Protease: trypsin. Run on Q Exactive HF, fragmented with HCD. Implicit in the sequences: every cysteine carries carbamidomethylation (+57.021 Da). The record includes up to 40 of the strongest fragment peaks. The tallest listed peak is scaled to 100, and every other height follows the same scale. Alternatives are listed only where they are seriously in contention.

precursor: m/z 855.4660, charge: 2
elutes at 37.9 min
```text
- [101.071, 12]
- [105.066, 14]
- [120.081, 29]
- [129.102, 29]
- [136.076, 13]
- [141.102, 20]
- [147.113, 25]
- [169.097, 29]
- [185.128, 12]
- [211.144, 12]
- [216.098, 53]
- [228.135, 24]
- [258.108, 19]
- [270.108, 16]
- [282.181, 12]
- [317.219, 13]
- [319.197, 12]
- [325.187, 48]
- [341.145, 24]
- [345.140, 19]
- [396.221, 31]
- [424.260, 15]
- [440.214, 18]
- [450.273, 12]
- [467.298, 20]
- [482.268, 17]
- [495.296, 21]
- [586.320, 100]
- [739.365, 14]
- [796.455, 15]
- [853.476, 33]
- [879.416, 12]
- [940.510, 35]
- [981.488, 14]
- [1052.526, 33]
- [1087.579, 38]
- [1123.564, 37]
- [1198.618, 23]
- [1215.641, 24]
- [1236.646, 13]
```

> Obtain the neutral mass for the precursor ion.
1708.917 Da, i.e. (m/z − 1.00728) × 2.

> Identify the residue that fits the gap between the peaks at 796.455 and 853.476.
Difference 57.021, in line with glycine (G) (residue mass 57.021).

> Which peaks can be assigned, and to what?
101.071: Imm-Q
120.081: Imm-F
129.102: y1-H2O
141.102: a2
147.113: y1
169.097: b2
211.144: internal-PL
228.135: internal-LN
270.108: internal-PGD
282.181: b3
317.219: y3
325.187: internal-PLN
341.145: internal-PGDA
396.221: b4
440.214: internal-PGDAV
467.298: a5
495.296: b5
586.320: y6
796.455: y8
853.476: y9
940.510: y10
1087.579: y11
1198.618: y12-NH3
1215.641: y12

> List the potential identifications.
APLNVQFSGPLPGDAVK
Posterior probability: 99%
Close rivals: none

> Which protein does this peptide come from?
Filamin B (FLNB, A0A5F5PVA4), residues 878 to 894.